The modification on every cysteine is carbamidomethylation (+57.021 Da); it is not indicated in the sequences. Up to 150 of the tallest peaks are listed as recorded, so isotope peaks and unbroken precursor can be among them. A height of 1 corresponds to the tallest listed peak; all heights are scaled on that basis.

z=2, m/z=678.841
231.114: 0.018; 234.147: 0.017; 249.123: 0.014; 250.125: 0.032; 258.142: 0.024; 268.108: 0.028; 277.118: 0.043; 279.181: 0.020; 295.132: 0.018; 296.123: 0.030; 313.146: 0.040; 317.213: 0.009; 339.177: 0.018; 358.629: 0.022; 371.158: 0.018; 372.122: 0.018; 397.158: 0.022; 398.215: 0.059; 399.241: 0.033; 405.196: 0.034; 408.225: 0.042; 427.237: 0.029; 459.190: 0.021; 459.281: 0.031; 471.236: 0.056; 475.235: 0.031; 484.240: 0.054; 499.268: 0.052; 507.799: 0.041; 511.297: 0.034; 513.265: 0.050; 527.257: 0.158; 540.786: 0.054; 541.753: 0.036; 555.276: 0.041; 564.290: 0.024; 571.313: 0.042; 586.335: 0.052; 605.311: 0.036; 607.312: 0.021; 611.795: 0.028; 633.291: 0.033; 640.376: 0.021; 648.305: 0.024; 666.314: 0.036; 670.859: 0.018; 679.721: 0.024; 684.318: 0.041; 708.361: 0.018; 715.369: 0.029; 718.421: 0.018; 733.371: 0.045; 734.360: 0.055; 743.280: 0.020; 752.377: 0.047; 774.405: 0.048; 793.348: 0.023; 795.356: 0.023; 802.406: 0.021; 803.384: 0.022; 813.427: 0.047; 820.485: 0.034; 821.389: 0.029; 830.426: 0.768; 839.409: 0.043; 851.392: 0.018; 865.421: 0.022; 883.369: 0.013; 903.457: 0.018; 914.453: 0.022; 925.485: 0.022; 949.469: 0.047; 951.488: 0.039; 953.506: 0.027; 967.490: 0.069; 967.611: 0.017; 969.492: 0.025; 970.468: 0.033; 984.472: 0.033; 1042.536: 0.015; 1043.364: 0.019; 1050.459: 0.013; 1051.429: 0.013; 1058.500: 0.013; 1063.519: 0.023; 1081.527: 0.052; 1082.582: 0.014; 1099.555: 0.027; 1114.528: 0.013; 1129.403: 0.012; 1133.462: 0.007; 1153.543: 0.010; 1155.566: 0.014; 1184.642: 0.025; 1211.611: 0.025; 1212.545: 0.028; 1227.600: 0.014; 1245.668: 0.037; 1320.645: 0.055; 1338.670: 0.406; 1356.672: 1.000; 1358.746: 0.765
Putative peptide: EFIHPQSIEEK
Reliability: firm, 99%
Runners-up: nothing close
Chemical formula: C61H93N15O20 | Theoretical neutral mass: 1355.6721 Da | Share of listed intensity explained: 48% | Backbone bonds with an ion: 8 of 10 | Protein: Arginyl-tRNA--protein transferase 1 (Ate1, Q9Z2A5) | Neutral mass: 1355.667 Da
Annotation: 405.196 (y3), 605.311 (y5), 733.371 (y6), 830.426 (y7), 967.490 (y8), 484.240 (y8(2+)), 540.786 (y9(2+)), 277.118 (b2), 527.257 (b4), 752.377 (b6), 839.409 (b7), 1081.527 (b9), 258.142 (y2-H2O), 715.369 (y6-H2O), 949.469 (y8-H2O), 475.235 (y8-H2O(2+)), 734.360 (b6-H2O), 821.389 (b7-H2O), 1063.519 (b9-H2O), 249.123 (a2), 499.268 (a4), 1356.672 (parent), 398.215 (int FIH), 555.276 (int PQSIE), 684.318 (int PQSIEE)

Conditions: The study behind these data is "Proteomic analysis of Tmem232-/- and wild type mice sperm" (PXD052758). Taxon: Mus musculus. Protease for the digest: trypsin. The peptides were measured on timsTOF Pro. Fragments with a clear isotope pattern were recalculated as singly charged ions.